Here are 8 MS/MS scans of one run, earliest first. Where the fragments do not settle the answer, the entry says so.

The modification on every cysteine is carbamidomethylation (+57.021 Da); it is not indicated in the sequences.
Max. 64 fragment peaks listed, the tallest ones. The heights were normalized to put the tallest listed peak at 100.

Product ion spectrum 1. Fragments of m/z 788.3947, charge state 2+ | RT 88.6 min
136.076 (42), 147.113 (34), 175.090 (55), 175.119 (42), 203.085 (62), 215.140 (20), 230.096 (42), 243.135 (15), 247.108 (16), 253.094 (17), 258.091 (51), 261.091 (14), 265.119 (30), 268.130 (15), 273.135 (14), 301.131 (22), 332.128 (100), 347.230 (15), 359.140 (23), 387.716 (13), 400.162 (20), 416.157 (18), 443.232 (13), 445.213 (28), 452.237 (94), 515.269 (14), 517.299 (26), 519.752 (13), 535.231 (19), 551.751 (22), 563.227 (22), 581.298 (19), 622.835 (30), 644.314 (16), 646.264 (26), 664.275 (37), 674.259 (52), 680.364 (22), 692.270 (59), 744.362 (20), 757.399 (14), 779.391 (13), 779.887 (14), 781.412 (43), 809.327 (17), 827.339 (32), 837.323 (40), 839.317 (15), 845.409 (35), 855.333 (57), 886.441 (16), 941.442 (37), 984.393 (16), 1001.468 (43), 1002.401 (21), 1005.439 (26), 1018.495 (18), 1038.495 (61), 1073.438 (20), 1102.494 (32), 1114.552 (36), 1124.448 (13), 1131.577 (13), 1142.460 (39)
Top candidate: AMEIIDELENSRR (0.99)
Ions assigned:
136.076 42 unknown
147.113 34 unknown
175.090 55 a2
175.119 42 y1
203.085 62 b2
215.140 20 unknown
230.096 42 unknown
243.135 15 unknown
247.108 16 unknown
253.094 17 unknown
258.091 51 unknown
261.091 14 unknown
265.119 30 unknown
268.130 15 unknown
273.135 14 unknown
301.131 22 unknown
332.128 100 b3
347.230 15 unknown
359.140 23 unknown
387.716 13 y6 2+
400.162 20 unknown
416.157 18 unknown
443.232 13 y7-H2O 2+
445.213 28 b4
452.237 94 y7 2+
515.269 14 y4-NH3
517.299 26 unknown
519.752 13 unknown
535.231 19 unknown
551.751 22 unknown
563.227 22 unknown
581.298 19 unknown
622.835 30 y10 2+
644.314 16 y5-NH3
646.264 26 unknown
664.275 37 unknown
674.259 52 unknown
680.364 22 unknown
692.270 59 unknown
744.362 20 y12-NH3 2+
757.399 14 y6-NH3
779.391 13 prec-H2O 2+
779.887 14 prec-NH3 2+
781.412 43 unknown
809.327 17 unknown
827.339 32 unknown
837.323 40 unknown
839.317 15 unknown
845.409 35 unknown
855.333 57 unknown
886.441 16 y7-NH3
941.442 37 unknown
984.393 16 unknown
1001.468 43 y8-NH3
1002.401 21 unknown
1005.439 26 unknown
1018.495 18 y8
1038.495 61 unknown
1073.438 20 unknown
1102.494 32 unknown
1114.552 36 y9-NH3
1124.448 13 unknown
1131.577 13 y9
1142.460 39 unknown

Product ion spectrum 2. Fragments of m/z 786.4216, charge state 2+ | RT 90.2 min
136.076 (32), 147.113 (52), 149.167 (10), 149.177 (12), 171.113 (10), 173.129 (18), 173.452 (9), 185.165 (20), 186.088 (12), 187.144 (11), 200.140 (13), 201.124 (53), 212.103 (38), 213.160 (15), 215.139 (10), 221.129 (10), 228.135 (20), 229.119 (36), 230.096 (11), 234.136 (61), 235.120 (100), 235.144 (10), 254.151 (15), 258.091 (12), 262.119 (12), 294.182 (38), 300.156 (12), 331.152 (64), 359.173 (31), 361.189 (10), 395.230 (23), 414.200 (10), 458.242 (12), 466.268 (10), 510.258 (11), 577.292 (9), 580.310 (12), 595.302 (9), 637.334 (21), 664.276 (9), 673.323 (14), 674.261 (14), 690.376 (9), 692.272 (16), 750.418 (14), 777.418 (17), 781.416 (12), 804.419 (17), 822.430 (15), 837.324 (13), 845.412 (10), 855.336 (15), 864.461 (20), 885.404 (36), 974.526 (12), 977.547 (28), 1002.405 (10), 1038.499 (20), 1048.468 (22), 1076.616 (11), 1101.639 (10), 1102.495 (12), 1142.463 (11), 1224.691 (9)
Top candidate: HPNFVLNLGNATFK (0.99)
Ions assigned:
136.076 32 unknown
147.113 52 y1
149.167 10 unknown
149.177 12 unknown
171.113 10 unknown
173.129 18 unknown
173.452 9 unknown
185.165 20 unknown
186.088 12 unknown
187.144 11 unknown
200.140 13 unknown
201.124 53 unknown
212.103 38 unknown
213.160 15 unknown
215.139 10 unknown
221.129 10 unknown
228.135 20 unknown
229.119 36 unknown
230.096 11 unknown
234.136 61 unknown
235.120 100 b2
235.144 10 unknown
254.151 15 unknown
258.091 12 unknown
262.119 12 unknown
294.182 38 y2
300.156 12 unknown
331.152 64 b3-H2O
359.173 31 internal PNF
361.189 10 internal NFV
395.230 23 y3
414.200 10 unknown
458.242 12 internal PNFV
466.268 10 y4
510.258 11 unknown
577.292 9 b5-H2O
580.310 12 y5
595.302 9 b5
637.334 21 y6
664.276 9 unknown
673.323 14 unknown
674.261 14 unknown
690.376 9 b6-H2O
692.272 16 unknown
750.418 14 y7
777.418 17 prec-H2O 2+
781.416 12 unknown
804.419 17 b7-H2O
822.430 15 b7
837.324 13 unknown
845.412 10 unknown
855.336 15 unknown
864.461 20 y8
885.404 36 unknown
974.526 12 b9-H2O
977.547 28 y9
1002.405 10 unknown
1038.499 20 unknown
1048.468 22 unknown
1076.616 11 y10
1101.639 10 unknown
1102.495 12 unknown
1142.463 11 unknown
1224.691 9 unknown

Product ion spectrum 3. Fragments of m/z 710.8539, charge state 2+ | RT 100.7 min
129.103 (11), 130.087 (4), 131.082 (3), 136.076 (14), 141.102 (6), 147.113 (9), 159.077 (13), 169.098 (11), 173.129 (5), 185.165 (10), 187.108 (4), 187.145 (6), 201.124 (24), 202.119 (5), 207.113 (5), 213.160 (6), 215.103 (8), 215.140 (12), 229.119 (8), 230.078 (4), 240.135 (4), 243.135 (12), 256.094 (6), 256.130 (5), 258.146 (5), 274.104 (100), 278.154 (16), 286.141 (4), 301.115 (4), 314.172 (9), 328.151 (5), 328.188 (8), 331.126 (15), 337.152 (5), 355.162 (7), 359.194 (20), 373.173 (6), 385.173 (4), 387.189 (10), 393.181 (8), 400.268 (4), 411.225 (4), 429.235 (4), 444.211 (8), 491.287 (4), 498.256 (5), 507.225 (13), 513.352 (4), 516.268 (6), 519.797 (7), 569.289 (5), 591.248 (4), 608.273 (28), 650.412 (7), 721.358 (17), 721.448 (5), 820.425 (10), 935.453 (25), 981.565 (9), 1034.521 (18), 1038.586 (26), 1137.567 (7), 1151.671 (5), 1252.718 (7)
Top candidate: TGDIVDVITNDMK (0.99)
Ions assigned:
129.103 11 y1-H2O
130.087 4 y1-NH3
131.082 3 a2
136.076 14 unknown
141.102 6 unknown
147.113 9 y1
159.077 13 b2
169.098 11 unknown
173.129 5 unknown
185.165 10 internal IV-CO
187.108 4 internal VD-CO
187.145 6 internal IT-CO
201.124 24 internal DI-CO
202.119 5 unknown
207.113 5 unknown
213.160 6 internal IV
215.103 8 internal VD
215.140 12 internal IT
229.119 8 internal DI
230.078 4 internal ND
240.135 4 unknown
243.135 12 unknown
256.094 6 b3-H2O
256.130 5 unknown
258.146 5 unknown
274.104 100 b3
278.154 16 y2
286.141 4 internal GDI
301.115 4 unknown
314.172 9 internal VDV
328.151 5 unknown
328.188 8 internal DIV
331.126 15 internal TND
337.152 5 unknown
355.162 7 unknown
359.194 20 a4
373.173 6 unknown
385.173 4 unknown
387.189 10 b4
393.181 8 y3
400.268 4 unknown
411.225 4 unknown
429.235 4 internal DVIT
444.211 8 internal ITND
491.287 4 unknown
498.256 5 unknown
507.225 13 y4
513.352 4 unknown
516.268 6 unknown
519.797 7 unknown
569.289 5 unknown
591.248 4 y5-NH3
608.273 28 y5
650.412 7 unknown
721.358 17 y6
721.448 5 unknown
820.425 10 y7
935.453 25 y8
981.565 9 unknown
1034.521 18 y9
1038.586 26 unknown
1137.567 7 unknown
1151.671 5 unknown
1252.718 7 unknown

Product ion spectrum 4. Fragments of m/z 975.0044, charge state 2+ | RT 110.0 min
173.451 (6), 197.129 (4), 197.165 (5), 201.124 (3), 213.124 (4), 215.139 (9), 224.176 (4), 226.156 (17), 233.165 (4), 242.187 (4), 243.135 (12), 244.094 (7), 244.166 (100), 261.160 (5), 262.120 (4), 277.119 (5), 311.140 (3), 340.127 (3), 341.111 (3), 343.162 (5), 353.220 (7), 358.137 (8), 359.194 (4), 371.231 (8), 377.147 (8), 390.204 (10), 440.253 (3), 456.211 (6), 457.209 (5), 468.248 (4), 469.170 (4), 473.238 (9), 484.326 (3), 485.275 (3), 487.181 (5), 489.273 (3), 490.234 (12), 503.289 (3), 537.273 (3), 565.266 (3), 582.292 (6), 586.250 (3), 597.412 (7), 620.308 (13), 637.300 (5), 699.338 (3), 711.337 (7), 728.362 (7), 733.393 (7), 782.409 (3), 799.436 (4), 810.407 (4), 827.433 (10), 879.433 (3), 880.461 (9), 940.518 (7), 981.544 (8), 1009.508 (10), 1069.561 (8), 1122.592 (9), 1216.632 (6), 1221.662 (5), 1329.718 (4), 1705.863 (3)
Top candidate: KLENNEVIEFLFNDPK (0.99)
Ions assigned:
173.451 6 unknown
197.129 4 unknown
197.165 5 unknown
201.124 3 unknown
213.124 4 unknown
215.139 9 internal LE-CO
224.176 4 b2-H2O
226.156 17 y2-H2O
233.165 4 internal FL-CO
242.187 4 b2
243.135 12 internal LE
244.094 7 internal EN
244.166 100 y2
261.160 5 internal FL
262.120 4 internal FN
277.119 5 internal EF
311.140 3 unknown
340.127 3 internal ENN-H2O
341.111 3 unknown
343.162 5 internal NEV
353.220 7 b3-H2O
358.137 8 internal ENN
359.194 4 y3
371.231 8 b3
377.147 8 internal FND
390.204 10 internal IEF
440.253 3 unknown
456.211 6 y4-NH3
457.209 5 internal NNEV
468.248 4 b4-NH3
469.170 4 unknown
473.238 9 y4
484.326 3 unknown
485.275 3 b4
487.181 5 internal ENNE
489.273 3 internal VIEF
490.234 12 internal LFND
503.289 3 internal IEFL
537.273 3 internal EFLF
565.266 3 unknown
582.292 6 b5-NH3
586.250 3 unknown
597.412 7 unknown
620.308 13 y5
637.300 5 unknown
699.338 3 unknown
711.337 7 b6-NH3
728.362 7 b6
733.393 7 y6
782.409 3 unknown
799.436 4 a7
810.407 4 b7-NH3
827.433 10 b7
879.433 3 unknown
880.461 9 y7
940.518 7 b8
981.544 8 unknown
1009.508 10 y8
1069.561 8 b9
1122.592 9 y9
1216.632 6 b10
1221.662 5 y10
1329.718 4 b11
1705.863 3 b14

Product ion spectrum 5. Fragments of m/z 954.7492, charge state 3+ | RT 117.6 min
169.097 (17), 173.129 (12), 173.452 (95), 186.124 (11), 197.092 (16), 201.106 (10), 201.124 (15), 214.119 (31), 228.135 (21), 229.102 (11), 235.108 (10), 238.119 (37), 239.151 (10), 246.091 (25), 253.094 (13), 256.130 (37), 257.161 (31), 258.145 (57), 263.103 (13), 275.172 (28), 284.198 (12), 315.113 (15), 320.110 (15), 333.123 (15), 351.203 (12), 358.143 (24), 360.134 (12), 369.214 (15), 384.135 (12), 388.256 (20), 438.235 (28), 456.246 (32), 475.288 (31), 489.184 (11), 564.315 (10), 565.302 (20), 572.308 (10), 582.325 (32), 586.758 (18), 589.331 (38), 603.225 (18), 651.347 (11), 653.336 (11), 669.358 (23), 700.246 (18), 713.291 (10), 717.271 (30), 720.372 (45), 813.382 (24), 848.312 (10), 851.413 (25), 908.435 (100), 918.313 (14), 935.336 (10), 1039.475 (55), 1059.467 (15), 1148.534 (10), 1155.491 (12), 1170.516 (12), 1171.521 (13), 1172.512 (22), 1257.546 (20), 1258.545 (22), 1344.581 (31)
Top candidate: VNPGALSPM[Oxidation]EMNNM[Oxidation]SSMMGMMNSIQK (0.35); VNPGALSPMEM[Oxidation]NNM[Oxidation]SSMMGMMNSIQK (0.30); VNPGALSPM[Oxidation]EM[Oxidation]NNMSSMMGMMNSIQK (0.25)
The fragments leave the site open.
Ions assigned (top candidate):
169.097 17 unknown
173.129 12 unknown
173.452 95 unknown
186.124 11 a2
197.092 16 b2-NH3
201.106 10 unknown
201.124 15 unknown
214.119 31 b2
228.135 21 unknown
229.102 11 unknown
235.108 10 unknown
238.119 37 unknown
239.151 10 unknown
246.091 25 unknown
253.094 13 unknown
256.130 37 unknown
257.161 31 y2-H2O
258.145 57 y2-NH3
263.103 13 unknown
275.172 28 y2
284.198 12 unknown
315.113 15 internal MNS-H2O
320.110 15 internal MMG
333.123 15 internal MNS
351.203 12 unknown
358.143 24 unknown
360.134 12 internal MNN
369.214 15 internal ALSP
384.135 12 unknown
388.256 20 y3
438.235 28 unknown
456.246 32 unknown
475.288 31 y4
489.184 11 unknown
564.315 10 unknown
565.302 20 unknown
572.308 10 y5-NH3
582.325 32 unknown
586.758 18 unknown
589.331 38 y5
603.225 18 unknown
651.347 11 unknown
653.336 11 unknown
669.358 23 unknown
700.246 18 unknown
713.291 10 unknown
717.271 30 unknown
720.372 45 y6
813.382 24 unknown
848.312 10 unknown
851.413 25 y7
908.435 100 y8
918.313 14 unknown
935.336 10 unknown
1039.475 55 y9
1059.467 15 unknown
1148.534 10 unknown
1155.491 12 unknown
1170.516 12 y10
1171.521 13 y10 13C
1172.512 22 unknown
1257.546 20 unknown
1258.545 22 unknown
1344.581 31 y12

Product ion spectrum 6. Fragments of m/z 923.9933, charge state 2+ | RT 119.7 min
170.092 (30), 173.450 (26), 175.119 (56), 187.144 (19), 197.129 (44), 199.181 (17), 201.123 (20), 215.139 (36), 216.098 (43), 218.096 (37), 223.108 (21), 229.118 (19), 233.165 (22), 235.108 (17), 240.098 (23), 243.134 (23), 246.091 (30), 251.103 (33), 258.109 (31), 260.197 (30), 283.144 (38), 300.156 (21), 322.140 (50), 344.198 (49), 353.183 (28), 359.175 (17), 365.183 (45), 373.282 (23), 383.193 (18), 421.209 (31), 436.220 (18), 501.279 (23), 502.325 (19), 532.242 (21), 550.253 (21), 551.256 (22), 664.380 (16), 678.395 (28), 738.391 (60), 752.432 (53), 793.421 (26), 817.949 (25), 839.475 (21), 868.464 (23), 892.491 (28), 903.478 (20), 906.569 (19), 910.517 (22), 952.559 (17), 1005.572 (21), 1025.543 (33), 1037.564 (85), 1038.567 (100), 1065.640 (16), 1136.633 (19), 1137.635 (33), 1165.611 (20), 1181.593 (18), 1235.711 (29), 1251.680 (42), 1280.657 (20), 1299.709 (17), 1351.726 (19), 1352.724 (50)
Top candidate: EQLLSM[Oxidation]LLNSM[Oxidation]LGPIR (0.60)
Ions assigned:
170.092 30 unknown
173.450 26 unknown
175.119 56 y1
187.144 19 unknown
197.129 44 unknown
199.181 17 unknown
201.123 20 unknown
215.139 36 unknown
216.098 43 unknown
218.096 37 unknown
223.108 21 unknown
229.118 19 unknown
233.165 22 unknown
235.108 17 unknown
240.098 23 b2-H2O
243.134 23 unknown
246.091 30 unknown
251.103 33 unknown
258.109 31 b2
260.197 30 unknown
283.144 38 unknown
300.156 21 unknown
322.140 50 unknown
344.198 49 unknown
353.183 28 b3-H2O
359.175 17 unknown
365.183 45 unknown
373.282 23 unknown
383.193 18 unknown
421.209 31 unknown
436.220 18 unknown
501.279 23 unknown
502.325 19 unknown
532.242 21 unknown
550.253 21 unknown
551.256 22 unknown
664.380 16 unknown
678.395 28 unknown
738.391 60 unknown
752.432 53 unknown
793.421 26 unknown
817.949 25 unknown
839.475 21 y8-CH4SO
868.464 23 unknown
892.491 28 unknown
903.478 20 y8
906.569 19 unknown
910.517 22 unknown
952.559 17 y9-CH4SO
1005.572 21 unknown
1025.543 33 unknown
1037.564 85 unknown
1038.567 100 unknown
1065.640 16 y10-CH4SO
1136.633 19 unknown
1137.635 33 unknown
1165.611 20 unknown
1181.593 18 unknown
1235.711 29 unknown
1251.680 42 unknown
1280.657 20 unknown
1299.709 17 y12-CH4SO
1351.726 19 unknown
1352.724 50 unknown

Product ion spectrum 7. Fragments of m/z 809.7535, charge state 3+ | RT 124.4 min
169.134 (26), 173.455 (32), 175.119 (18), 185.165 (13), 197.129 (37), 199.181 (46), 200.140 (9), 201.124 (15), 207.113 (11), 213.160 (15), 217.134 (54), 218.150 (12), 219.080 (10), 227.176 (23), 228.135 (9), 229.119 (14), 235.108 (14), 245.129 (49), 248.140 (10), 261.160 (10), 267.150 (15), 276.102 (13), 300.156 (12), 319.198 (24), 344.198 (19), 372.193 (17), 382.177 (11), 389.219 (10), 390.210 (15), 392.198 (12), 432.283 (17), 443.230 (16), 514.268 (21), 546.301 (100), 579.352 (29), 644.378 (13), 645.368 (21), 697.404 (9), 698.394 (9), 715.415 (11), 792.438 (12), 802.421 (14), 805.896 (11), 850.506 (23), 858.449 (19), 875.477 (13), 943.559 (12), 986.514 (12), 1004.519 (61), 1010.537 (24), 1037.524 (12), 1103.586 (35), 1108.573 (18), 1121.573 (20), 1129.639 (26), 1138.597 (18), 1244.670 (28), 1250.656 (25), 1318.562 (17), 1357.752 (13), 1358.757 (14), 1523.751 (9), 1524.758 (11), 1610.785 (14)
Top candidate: QFLAALAM[Oxidation]GAEGIQCGTIFLTAK (0.90)
Ions assigned:
169.134 26 unknown
173.455 32 unknown
175.119 18 unknown
185.165 13 unknown
197.129 37 unknown
199.181 46 unknown
200.140 9 y2-H2O
201.124 15 y2-NH3
207.113 11 unknown
213.160 15 unknown
217.134 54 unknown
218.150 12 y2
219.080 10 unknown
227.176 23 unknown
228.135 9 unknown
229.119 14 unknown
235.108 14 unknown
245.129 49 unknown
248.140 10 a2
261.160 10 unknown
267.150 15 unknown
276.102 13 internal AM[Oxidation]G
300.156 12 internal EGI
319.198 24 y3
344.198 19 unknown
372.193 17 b3-NH3
382.177 11 unknown
389.219 10 b3
390.210 15 unknown
392.198 12 unknown
432.283 17 y4
443.230 16 b4-NH3
514.268 21 b5-NH3
546.301 100 unknown
579.352 29 y5
644.378 13 b6
645.368 21 unknown
697.404 9 b7-H2O
698.394 9 b7-NH3
715.415 11 b7
792.438 12 unknown
802.421 14 unknown
805.896 11 unknown
850.506 23 y8
858.449 19 unknown
875.477 13 unknown
943.559 12 unknown
986.514 12 unknown
1004.519 61 unknown
1010.537 24 y9
1037.524 12 unknown
1103.586 35 unknown
1108.573 18 unknown
1121.573 20 y10-NH3
1129.639 26 unknown
1138.597 18 y10
1244.670 28 unknown
1250.656 25 unknown
1318.562 17 unknown
1357.752 13 unknown
1358.757 14 unknown
1523.751 9 unknown
1524.758 11 unknown
1610.785 14 unknown

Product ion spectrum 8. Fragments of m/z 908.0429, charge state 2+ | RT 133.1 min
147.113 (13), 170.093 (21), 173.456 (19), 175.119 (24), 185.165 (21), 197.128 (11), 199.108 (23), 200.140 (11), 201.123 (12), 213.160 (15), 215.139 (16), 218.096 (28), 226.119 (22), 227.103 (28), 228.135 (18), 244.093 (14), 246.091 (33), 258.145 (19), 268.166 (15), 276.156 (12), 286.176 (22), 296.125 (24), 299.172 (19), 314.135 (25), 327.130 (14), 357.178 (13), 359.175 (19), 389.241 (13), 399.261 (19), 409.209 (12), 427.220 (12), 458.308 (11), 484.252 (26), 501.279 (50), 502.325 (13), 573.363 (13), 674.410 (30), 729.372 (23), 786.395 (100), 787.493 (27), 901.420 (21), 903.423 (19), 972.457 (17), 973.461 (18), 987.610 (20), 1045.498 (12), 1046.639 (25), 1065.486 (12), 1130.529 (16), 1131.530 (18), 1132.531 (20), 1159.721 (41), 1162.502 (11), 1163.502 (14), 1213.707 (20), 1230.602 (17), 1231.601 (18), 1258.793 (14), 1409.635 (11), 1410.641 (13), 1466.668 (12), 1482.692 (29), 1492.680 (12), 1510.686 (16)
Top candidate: VLDQTVINTFLIGILR (0.90)
Ions assigned:
147.113 13 unknown
170.093 21 unknown
173.456 19 unknown
175.119 24 y1
185.165 21 a2
197.128 11 unknown
199.108 23 unknown
200.140 11 unknown
201.123 12 unknown
213.160 15 b2
215.139 16 unknown
218.096 28 unknown
226.119 22 unknown
227.103 28 unknown
228.135 18 unknown
244.093 14 unknown
246.091 33 unknown
258.145 19 unknown
268.166 15 unknown
276.156 12 unknown
286.176 22 unknown
296.125 24 unknown
299.172 19 unknown
314.135 25 unknown
327.130 14 unknown
357.178 13 unknown
359.175 19 unknown
389.241 13 unknown
399.261 19 unknown
409.209 12 unknown
427.220 12 unknown
458.308 11 y4
484.252 26 unknown
501.279 50 unknown
502.325 13 unknown
573.363 13 unknown
674.410 30 unknown
729.372 23 unknown
786.395 100 unknown
787.493 27 unknown
901.420 21 unknown
903.423 19 unknown
972.457 17 unknown
973.461 18 unknown
987.610 20 unknown
1045.498 12 unknown
1046.639 25 y9
1065.486 12 unknown
1130.529 16 unknown
1131.530 18 unknown
1132.531 20 unknown
1159.721 41 y10
1162.502 11 unknown
1163.502 14 unknown
1213.707 20 unknown
1230.602 17 unknown
1231.601 18 unknown
1258.793 14 y11
1409.635 11 unknown
1410.641 13 unknown
1466.668 12 unknown
1482.692 29 unknown
1492.680 12 unknown
1510.686 16 unknown

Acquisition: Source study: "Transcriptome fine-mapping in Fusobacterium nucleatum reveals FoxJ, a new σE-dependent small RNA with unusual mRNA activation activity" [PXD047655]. Taxonomy: Fusobacterium nucleatum subsp. nucleatum ATCC 23726. Proteolysis was carried out with trypsin. The fragmentation method was HCD, and the measurements were made on Orbitrap Fusion.